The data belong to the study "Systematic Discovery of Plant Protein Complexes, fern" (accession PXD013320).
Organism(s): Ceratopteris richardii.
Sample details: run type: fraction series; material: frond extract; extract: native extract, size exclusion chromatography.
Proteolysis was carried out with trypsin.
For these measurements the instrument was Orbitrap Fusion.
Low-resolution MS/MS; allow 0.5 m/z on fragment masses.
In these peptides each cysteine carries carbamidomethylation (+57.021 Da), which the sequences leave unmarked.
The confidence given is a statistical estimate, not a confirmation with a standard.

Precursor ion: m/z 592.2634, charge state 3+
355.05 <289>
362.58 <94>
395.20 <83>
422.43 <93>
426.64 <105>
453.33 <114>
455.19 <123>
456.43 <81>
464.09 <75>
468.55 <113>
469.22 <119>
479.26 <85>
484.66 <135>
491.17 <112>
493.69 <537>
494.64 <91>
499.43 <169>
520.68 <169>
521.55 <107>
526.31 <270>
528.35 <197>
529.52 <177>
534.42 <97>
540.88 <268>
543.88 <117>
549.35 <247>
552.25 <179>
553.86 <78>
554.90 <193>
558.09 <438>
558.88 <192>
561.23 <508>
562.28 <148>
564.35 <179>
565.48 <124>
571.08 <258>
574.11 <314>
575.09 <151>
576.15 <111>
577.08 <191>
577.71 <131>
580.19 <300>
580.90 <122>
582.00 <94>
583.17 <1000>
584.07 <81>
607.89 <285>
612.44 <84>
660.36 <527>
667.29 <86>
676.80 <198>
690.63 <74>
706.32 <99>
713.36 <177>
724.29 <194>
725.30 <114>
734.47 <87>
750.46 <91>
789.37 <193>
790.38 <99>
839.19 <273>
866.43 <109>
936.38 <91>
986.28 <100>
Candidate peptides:
* VHNPIVEM[+15.9949]DGDEM[+15.9949]TR 99%
Mods: oxidation on M8 and oxidation on M13 | Molecular formula: C71H115N21O28S2 | Mass error: +1.2 ppm | Explained intensity: 40% | Backbone bonds with an ion: 9 of 14 | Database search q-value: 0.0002 | Precursor neutral mass: 1773.768 Da | Order not shown by the fragments: V1-I5, T14-R15
Labelled peaks:
m/z 552.25: y4
m/z 667.29: y5
m/z 724.29: y6
m/z 839.19: y7
m/z 986.28: y8
m/z 493.69: y8^2
m/z 558.09: y9^2
m/z 607.89: y10^2
m/z 561.23: b5
m/z 660.36: b6
m/z 789.37: b7
m/z 395.20: b7^2
m/z 936.38: b8
m/z 526.31: b9^2
m/z 554.90: b10^2
m/z 612.44: b11^2
m/z 676.80: b12^2
m/z 750.46: b13^2
m/z 562.28: b5 13C
m/z 725.30: y6 13C
m/z 790.38: b7 13C